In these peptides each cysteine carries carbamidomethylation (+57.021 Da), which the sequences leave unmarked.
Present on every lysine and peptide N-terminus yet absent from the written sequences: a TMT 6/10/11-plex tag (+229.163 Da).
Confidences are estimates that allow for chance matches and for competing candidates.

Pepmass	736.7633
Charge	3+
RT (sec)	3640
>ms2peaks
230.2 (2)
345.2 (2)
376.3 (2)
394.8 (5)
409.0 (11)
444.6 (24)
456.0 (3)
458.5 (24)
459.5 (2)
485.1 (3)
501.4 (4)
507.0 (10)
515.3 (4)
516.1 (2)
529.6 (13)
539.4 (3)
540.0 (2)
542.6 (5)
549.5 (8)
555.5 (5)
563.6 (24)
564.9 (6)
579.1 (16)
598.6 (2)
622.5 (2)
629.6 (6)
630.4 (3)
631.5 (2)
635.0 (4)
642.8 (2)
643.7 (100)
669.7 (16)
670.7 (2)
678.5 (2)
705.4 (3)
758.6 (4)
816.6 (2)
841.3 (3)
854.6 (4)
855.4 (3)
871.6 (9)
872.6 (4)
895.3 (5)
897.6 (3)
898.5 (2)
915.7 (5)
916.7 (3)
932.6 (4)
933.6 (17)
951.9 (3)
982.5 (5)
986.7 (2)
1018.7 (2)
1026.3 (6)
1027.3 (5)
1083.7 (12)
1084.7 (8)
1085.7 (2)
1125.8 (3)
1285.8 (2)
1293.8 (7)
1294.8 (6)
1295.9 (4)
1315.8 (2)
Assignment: DKNVPLPDLQELVNR (99%)
Mods: only the fixed ones | Formula: C92[13C]8H168N24[15N]2O29 | Monoisotopic mass: 2207.2680 Da | Mass error: +0.0 ppm | Protein: Glucosyltransferase 24 catalytic domain-containing protein (PCAL00307_LOCUS14414, A0A7S3ZZB4) | Organism: Pelagomonas calceolata | Precursor neutral mass: 2207.268 Da | Stretches of unproven order: K2-N3, Q10-E11, L12-R15
Matched peaks: y4 at 501.4, y6 at 758.6, y7 at 871.6, y8 at 986.7, y9 at 1083.7, y9^2 at 542.6, y11 at 1293.8, y14^2 at 932.6, b1 at 345.2, b3 at 816.6, b3^2 at 409.0, b4 at 915.7, b4^2 at 458.5, b5^2 at 507.0, b6 at 1125.8, b6^2 at 563.6, b8^2 at 669.7, b4-H2O at 897.6, y7 M+1 at 872.6, b4-H2O M+1 at 898.5, b4 M+1 at 916.7, y9 M+1 at 1084.7, y11 M+1 at 1294.8

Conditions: Origin (species): Pelagomonas calceolata. Conditions of this sample: strain: CCMP1756; material: cells; medium: Aquil synthetic seawater; mixed conditions: iron replete, deplete and resupply at high and low light, day and night, plus pooled reference; fraction: 3. Digested with trypsin. Spectra were acquired by CID fragmentation; the instrument was LTQ Orbitrap Velos. The fragment scans are low resolution (about ±0.5 m/z).